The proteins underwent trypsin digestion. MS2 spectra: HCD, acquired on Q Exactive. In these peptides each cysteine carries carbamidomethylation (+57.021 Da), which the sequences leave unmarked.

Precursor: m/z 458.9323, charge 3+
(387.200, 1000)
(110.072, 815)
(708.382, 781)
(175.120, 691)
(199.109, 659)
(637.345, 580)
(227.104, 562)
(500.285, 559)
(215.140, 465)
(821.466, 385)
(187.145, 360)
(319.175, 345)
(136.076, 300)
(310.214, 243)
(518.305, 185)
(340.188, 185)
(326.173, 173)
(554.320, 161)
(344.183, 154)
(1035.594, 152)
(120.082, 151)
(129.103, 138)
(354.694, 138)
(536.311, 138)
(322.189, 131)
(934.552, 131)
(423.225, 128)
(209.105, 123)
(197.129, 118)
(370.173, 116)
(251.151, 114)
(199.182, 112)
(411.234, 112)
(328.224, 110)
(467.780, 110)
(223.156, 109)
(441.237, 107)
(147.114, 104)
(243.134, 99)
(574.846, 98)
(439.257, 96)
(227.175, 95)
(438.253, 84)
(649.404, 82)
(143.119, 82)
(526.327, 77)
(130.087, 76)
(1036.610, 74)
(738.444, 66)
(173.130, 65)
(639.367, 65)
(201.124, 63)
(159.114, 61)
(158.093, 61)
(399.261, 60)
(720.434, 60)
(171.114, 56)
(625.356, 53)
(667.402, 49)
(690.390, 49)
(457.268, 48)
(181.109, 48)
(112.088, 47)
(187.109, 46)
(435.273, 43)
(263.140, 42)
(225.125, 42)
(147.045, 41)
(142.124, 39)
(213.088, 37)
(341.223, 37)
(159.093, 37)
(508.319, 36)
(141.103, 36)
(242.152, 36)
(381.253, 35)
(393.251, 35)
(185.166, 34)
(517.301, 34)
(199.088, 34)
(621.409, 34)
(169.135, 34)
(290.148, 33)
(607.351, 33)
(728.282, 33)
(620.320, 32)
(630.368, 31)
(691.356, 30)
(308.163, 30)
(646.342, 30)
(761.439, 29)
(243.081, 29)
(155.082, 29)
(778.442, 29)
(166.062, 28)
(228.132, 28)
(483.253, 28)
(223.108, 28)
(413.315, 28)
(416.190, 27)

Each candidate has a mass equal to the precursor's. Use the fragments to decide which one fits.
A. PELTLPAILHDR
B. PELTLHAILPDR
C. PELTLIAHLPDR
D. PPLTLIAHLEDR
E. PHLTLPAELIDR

Answer C: PELTLIAHLPDR.

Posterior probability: 99%
Fragment assignments:
- 387.200: y3
- 110.072: imm. H
- 708.382: y6
- 175.120: y1
- 199.109: a2
- 637.345: y5
- 227.104: b2
- 500.285: y4
- 215.140: LT internal
- 821.466: y7
- 187.145: LT-CO internal
- 319.175: y5 2+
- 310.214: LTL-H2O internal
- 518.305: y9 2+
- 340.188: b3
- 326.173: LPD internal
- 554.320: b5
- 344.183: ELT internal
- 1035.594: y9
- 354.694: y6 2+
- 536.311: b5-H2O
- 322.189: IAH internal
- 934.552: y8
- 423.225: b4-H2O
- 209.105: AH internal
- 197.129: LT-H2O internal
- 370.173: y3-NH3
- 251.151: HL internal
- 199.182: LI-CO internal
- 411.234: y7 2+
- 328.224: LTL internal
- 467.780: y8 2+
- 223.156: HL-CO internal
- 441.237: b4
- 243.134: EL internal
- 574.846: y10 2+
- 227.175: LI internal
- 438.253: b8 2+
- 526.327: a5
- 738.444: b7
- 639.367: y11 2+
- 158.093: y1-NH3
- 399.261: TLIA internal
- 720.434: b7-H2O
- 667.402: b6
- 457.268: ELTL internal
- 181.109: AH-CO internal
- 112.088: imm. R-NH3
- 435.273: LIAH internal
- 225.125: EL-H2O internal
- 213.088: PD internal
- 290.148: y2
- 620.320: y5-NH3
- 630.368: y11-H2O 2+
- 691.356: y6-NH3
- 483.253: y4-NH3